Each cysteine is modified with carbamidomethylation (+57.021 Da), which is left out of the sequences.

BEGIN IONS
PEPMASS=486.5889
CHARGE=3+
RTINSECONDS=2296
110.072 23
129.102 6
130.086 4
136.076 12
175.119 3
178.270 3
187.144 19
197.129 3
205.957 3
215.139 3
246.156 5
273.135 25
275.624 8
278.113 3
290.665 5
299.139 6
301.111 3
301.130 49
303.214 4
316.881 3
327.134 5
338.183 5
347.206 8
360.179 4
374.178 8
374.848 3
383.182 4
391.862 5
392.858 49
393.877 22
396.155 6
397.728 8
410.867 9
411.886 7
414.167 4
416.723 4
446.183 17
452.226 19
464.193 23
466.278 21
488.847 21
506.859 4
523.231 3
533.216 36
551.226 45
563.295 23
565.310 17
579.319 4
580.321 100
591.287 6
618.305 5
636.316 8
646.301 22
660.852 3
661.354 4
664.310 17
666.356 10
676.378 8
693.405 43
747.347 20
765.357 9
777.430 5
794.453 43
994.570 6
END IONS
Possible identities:
* HYYSITINYRK (prob. 0.99)
Modified residues: none | Intensity explained: 75% | Bond coverage: 9 of 10 | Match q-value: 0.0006 | Source protein: 26S proteasome non-ATPase regulatory subunit 14 (PSMD14, O00487) | Residues: 199-209 | Taxon: Homo sapiens | Neutral mass: 1456.745 Da
Peak identities:
110.072: imm H
129.102: y1-H2O
130.086: y1-NH3
136.076: imm Y
187.144: internal IT-CO
197.129: internal IT-H2O
215.139: internal IT
273.135: a2
278.113: internal NY
290.665: y4++
299.139: internal YY-CO
301.130: b2
303.214: y2
327.134: internal YY
347.206: y5++
374.178: b6-H2O++
383.182: b6++
396.155: internal YYS-H2O
397.728: y6++
414.167: internal YYS
446.183: b3-H2O
464.193: b3
466.278: y3
523.231: a4
533.216: b4-H2O
551.226: b4
563.295: y4-NH3
579.319: y9++
580.321: y4
636.316: a5
646.301: b5-H2O
660.852: y10++
661.354: y10++ isotope
664.310: b5
676.378: y5-NH3
693.405: y5
747.347: b6-H2O
765.357: b6
777.430: y6-NH3
794.453: y6
994.570: y8

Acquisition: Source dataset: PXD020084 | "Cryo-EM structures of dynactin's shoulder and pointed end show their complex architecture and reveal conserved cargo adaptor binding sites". Taxonomy: Homo sapiens. The sample: run type: fraction series; material: purified dynactin complex from brain; treatment: BS3 crosslinking; dose: 1.5 mM BS3; time: 2 hours crosslinking at 4 °C; extract: strong cation exchange crosslink enrichment; fraction: SCX fractions 22-23. Peptides were generated by digestion with trypsin. The instrument was Orbitrap Fusion Lumos.